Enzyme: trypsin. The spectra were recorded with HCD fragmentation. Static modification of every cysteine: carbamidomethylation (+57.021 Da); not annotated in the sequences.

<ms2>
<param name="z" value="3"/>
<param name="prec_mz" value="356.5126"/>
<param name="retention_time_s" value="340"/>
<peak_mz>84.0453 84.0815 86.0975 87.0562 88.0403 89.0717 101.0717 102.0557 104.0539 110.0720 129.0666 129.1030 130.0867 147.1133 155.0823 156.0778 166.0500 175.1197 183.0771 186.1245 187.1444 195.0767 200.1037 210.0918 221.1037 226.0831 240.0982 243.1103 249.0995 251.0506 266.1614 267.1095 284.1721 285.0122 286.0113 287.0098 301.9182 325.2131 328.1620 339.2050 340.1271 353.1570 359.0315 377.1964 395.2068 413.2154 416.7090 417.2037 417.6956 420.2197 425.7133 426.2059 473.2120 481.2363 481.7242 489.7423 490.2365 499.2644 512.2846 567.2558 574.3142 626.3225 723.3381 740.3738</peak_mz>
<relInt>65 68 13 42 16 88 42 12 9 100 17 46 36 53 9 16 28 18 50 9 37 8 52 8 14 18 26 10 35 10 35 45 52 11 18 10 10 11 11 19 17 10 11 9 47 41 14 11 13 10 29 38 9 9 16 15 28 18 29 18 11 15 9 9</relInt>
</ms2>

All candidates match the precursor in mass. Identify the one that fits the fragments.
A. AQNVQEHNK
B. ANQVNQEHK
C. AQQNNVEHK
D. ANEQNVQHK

C. Ion matches (b and y): 4 for A, 4 for B, 8 for C and 3 for D.

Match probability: 99%
Explained peaks: imm E-H2O = 84.0453 | imm K-NH3 = 84.0815 | imm N = 87.0562 | imm Q = 101.0717 | imm E = 102.0557 | imm H = 110.0720 | y1-H2O = 129.1030 | y1-NH3 = 130.0867 | y1 = 147.1133 | b2-NH3 = 183.0771 | b2 = 200.1037 | y2-H2O = 266.1614 | y2 = 284.1721 | b3 = 328.1620 | y3-H2O = 395.2068 | y3 = 413.2154 | y7-H2O 2+ = 425.7133 | y7-NH3 2+ = 426.2059 | y8-H2O 2+ = 489.7423 | y8-NH3 2+ = 490.2365 | y4 = 512.2846 | y5 = 626.3225 | y6-NH3 = 723.3381 | y6 = 740.3738